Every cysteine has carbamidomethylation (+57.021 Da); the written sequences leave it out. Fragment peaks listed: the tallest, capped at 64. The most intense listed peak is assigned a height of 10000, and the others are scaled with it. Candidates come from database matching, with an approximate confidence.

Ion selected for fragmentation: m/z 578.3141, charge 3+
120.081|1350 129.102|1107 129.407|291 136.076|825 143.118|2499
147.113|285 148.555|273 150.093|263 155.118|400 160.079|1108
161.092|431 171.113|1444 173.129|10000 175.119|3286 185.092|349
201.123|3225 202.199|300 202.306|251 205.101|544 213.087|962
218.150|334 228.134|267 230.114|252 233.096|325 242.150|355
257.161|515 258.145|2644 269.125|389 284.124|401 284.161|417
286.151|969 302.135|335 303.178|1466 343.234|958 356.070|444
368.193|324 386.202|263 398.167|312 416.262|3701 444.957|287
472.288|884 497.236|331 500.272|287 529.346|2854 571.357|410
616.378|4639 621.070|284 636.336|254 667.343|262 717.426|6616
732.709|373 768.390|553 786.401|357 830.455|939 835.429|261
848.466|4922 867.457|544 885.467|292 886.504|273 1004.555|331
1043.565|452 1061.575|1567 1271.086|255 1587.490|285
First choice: SLGIETAGGVMTSLIQR
Estimated probability: 99%
Elemental formula: C73H129N21O25S
Calculated mass: 1731.9189 Da
Mass error: +0.9 ppm
Backbone bonds with an ion: 13 of 16
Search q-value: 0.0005
Peptide ends: one end was not made by the enzyme
Stretches of unproven order: S1-L2, I4-E5, T6-A7
Fragment matches: 143.118 (internal LG-CO) | 171.113 (internal LG) | 173.129 (a2) | 175.119 (y1) | 201.123 (b2) | 205.101 (internal MT-CO) | 230.114 (internal TAG) | 233.096 (internal MT) | 242.150 (internal IQ) | 258.145 (b3) | 284.124 (internal ETA-H2O) | 286.151 (y2-NH3) | 302.135 (internal ETA) | 303.178 (y2) | 416.262 (y3) | 500.272 (b5) | 529.346 (y4) | 616.378 (y5) | 717.426 (y6) | 768.390 (b9-H2O) | 786.401 (b9) | 830.455 (y7-H2O) | 848.466 (y7) | 867.457 (b10-H2O) | 885.467 (b10) | 1004.555 (y9) | 1043.565 (y10-H2O) | 1061.575 (y10)

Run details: The proteins underwent trypsin digestion. Mass spectrometer used: Q Exactive.